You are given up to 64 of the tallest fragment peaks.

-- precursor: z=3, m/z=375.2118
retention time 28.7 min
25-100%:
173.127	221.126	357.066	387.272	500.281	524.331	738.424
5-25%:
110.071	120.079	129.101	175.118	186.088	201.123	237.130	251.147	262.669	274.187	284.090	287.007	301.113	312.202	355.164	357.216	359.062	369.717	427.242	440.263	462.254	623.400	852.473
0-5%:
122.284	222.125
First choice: SLANDVHIVR, firm
PTMs: none; Formula: C48H82N16O15; Precursor error: -0.9 ppm; Measured neutral mass: 1122.614 Da; Stretches of unproven order: S1-L2
Peaks accounted for:
110.071,imm. H
173.127,a2
175.118,y1
186.088,int AN
201.123,b2
262.669,y4++
274.187,y2
301.113,int AND
312.202,y5++
369.717,y6++
387.272,y3
462.254,y8++
524.331,y4
623.400,y5
738.424,y6
852.473,y7

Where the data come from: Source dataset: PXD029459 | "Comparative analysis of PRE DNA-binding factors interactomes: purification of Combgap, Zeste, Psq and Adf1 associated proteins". The analysed material came from Drosophila melanogaster. Sample conditions: strain: S2 cells; material: nuclear extract; extract: immunoprecipitation eluate. Proteolysis was carried out with trypsin. Which instrument? Orbitrap Fusion Lumos.